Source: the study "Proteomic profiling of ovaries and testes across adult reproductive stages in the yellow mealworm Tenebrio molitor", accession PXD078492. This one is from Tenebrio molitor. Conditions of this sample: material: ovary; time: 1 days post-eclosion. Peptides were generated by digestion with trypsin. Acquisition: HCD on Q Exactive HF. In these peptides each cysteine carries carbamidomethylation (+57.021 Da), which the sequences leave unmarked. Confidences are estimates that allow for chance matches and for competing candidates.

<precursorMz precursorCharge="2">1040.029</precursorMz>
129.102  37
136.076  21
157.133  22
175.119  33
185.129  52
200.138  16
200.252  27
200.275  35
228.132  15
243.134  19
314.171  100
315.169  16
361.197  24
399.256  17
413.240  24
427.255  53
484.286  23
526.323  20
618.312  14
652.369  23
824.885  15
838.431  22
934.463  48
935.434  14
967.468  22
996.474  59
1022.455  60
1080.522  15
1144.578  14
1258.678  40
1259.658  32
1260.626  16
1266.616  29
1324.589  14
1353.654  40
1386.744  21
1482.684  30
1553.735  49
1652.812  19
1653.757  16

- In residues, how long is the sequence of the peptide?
  It has 19 residues.

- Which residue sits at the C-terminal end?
  Lysine [K].

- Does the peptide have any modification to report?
  No, nothing to report.

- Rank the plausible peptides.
  ALEIVAESGEIEADTFKEK
Probability: 99%

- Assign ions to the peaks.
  [(652.369, "y5"), (838.431, "y7"), (967.468, "y8"), (1266.616, "y11"), (1353.654, "y12"), (1482.684, "y13"), (1553.735, "y14"), (1652.812, "y15"), (185.129, "b2"), (314.171, "b3"), (427.255, "b4"), (526.323, "b5"), (129.102, "y1-18"), (157.133, "a2"), (243.134, "int. LE"), (413.240, "int. EIVA")]

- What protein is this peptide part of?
  B1 protein (Q27017), residues 63 to 81 (not unique: other genes encoding it, 1).